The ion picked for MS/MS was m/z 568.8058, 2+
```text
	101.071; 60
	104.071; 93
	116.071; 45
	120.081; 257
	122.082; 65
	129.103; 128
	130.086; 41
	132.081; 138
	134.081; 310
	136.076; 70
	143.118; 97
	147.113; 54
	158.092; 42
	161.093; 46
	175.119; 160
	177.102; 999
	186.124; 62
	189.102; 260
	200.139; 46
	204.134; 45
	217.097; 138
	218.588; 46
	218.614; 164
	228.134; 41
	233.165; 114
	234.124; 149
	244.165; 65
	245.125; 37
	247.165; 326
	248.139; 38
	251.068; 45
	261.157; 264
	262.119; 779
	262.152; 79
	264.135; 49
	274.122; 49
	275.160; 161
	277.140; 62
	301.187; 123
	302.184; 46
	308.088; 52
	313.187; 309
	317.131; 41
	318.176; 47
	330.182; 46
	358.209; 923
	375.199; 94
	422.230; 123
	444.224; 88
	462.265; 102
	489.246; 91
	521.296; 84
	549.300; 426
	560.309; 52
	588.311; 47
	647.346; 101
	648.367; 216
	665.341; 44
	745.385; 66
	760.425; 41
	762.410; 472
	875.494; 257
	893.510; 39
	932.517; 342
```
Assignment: (cam)-FGLNVSSISR (0.85)
Mods: carbamidomethylation on the N-terminus; Error: -1.3 ppm; Protein: SAP domain-containing ribonucleoprotein (SARNP, P82979); Location: 157-166; Species: Homo sapiens; Observed mass: 1135.597 Da
Ions assigned: [(177.10, "a1+"), (358.21, "y3-NH3+"), (262.12, "b2+"), (762.41, "y7+"), (549.30, "y5+"), (932.52, "y9+"), (120.08, "Imm-F"), (875.49, "y8+"), (648.37, "y6+"), (175.12, "y1+"), (234.12, "a2+"), (462.27, "y4+"), (375.20, "b3+"), (489.25, "b4+"), (262.15, "y2+"), (745.39, "y7-NH3+"), (588.31, "b5+"), (200.14, "LN-CO internal"), (158.09, "y1-NH3+"), (228.13, "LN internal"), (245.13, "y2-NH3+")]

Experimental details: The sample originates from Homo sapiens. Sample details: material: CD4+ T helper cells (TH0 culture); treatment: UV crosslinking; extract: oligo-dT RNA interactome capture eluate, RNase treated. Digestion enzyme: trypsin. Note that the data were acquired on Q Exactive HF with HCD fragmentation.